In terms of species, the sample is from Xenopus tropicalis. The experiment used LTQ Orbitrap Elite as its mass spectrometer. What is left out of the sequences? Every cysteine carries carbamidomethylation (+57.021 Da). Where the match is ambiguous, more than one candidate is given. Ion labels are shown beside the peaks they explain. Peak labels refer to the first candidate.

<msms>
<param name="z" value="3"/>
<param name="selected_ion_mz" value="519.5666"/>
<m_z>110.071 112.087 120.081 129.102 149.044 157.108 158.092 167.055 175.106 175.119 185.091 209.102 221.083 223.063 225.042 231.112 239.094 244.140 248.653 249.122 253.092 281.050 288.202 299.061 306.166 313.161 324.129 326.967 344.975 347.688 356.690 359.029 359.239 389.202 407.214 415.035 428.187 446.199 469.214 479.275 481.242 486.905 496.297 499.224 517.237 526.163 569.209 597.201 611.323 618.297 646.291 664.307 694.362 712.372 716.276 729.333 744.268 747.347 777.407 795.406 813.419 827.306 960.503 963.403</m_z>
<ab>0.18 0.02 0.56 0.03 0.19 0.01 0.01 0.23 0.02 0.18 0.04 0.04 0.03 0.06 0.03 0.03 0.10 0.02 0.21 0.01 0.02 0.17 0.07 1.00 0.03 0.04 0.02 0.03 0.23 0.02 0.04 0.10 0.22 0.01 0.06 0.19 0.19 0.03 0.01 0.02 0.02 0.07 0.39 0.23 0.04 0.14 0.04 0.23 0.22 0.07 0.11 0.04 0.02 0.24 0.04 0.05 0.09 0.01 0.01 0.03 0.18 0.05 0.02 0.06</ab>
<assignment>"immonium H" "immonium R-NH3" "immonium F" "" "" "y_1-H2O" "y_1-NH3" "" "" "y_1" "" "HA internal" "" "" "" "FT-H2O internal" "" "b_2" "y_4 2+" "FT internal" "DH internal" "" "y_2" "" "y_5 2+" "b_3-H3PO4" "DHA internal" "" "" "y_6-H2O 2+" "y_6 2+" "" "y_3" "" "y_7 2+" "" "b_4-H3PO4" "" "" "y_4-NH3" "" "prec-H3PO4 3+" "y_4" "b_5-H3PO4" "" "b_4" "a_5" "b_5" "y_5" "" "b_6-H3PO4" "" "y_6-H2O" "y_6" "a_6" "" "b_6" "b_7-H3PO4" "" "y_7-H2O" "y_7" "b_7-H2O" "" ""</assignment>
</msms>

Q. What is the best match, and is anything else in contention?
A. RSS[+79.9663]DAFTTDHALR [highly likely]; alternatively RS[+79.9663]SDAFTTDHALR [less likely]
Localization is not certain.

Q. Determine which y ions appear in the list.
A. y1, y2, y3, y4, y5, y6 and y7.

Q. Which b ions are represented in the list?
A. b2, b4, b5 and b6.

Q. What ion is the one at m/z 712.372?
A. What appears at m/z 712.372 is y_6, namely the last 6 residues (TDHALR), charge 1+.